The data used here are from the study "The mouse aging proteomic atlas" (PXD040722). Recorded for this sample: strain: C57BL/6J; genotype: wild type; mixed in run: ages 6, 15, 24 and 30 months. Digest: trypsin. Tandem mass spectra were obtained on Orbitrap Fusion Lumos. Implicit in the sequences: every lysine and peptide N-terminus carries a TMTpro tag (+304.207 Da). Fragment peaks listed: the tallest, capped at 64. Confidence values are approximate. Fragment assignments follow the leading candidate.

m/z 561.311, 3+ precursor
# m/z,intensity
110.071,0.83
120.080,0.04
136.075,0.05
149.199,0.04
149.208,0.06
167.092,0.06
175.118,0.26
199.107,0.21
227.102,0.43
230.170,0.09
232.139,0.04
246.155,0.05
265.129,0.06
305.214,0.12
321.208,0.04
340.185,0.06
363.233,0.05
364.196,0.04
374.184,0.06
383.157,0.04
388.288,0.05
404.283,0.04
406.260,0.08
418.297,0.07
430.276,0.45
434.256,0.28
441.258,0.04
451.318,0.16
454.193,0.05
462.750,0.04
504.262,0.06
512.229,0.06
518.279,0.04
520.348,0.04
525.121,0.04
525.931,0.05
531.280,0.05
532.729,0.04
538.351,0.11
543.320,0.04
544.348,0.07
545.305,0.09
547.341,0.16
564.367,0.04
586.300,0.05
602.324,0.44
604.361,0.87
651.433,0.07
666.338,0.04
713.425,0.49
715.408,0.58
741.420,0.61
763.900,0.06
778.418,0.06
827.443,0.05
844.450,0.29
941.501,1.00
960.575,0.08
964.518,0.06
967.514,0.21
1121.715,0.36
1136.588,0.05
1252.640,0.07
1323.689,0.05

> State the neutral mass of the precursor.
Applying (m/z − 1.00728) × 3 yields 1680.911 Da.

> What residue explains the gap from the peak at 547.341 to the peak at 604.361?
Subtraction gives 57.020, which matches the residue mass of glycine (G) (57.021).

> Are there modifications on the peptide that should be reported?
No modification to report.

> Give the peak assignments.
y1+ +R (175.118) | y2+ +A (246.155) | y4+ +AI (430.276) | y5+ +D (545.305) | y6+ +G (602.324) | y7+ +I (715.408) | y8+ +E (844.450) | y9+ +P (941.501) | b1+ +E (434.256) | b2+ +L (547.341) | b3+ +G (604.361) | b4+ +H (741.420) | b6+ +PE (967.514) | b9+ +IGD (1252.640) | b10+ +A (1323.689) | a1+ (406.260) | a4+ (713.425) | internal PE-CO (199.107) | internal PE (227.102) | internal PEI (340.185) | immonium H (110.071) | whole tag (305.214)

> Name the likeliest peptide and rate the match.
ELGHPEIGDAIAR
Assignment confidence: 99%

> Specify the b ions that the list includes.
b1, b2, b3, b4, b6, b9 and b10.

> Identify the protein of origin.
Farnesyl pyrophosphate synthase (Fdps, Q920E5), residues 32 to 44.

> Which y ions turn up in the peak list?
y1, y2, y4, y5, y6, y7, y8 and y9.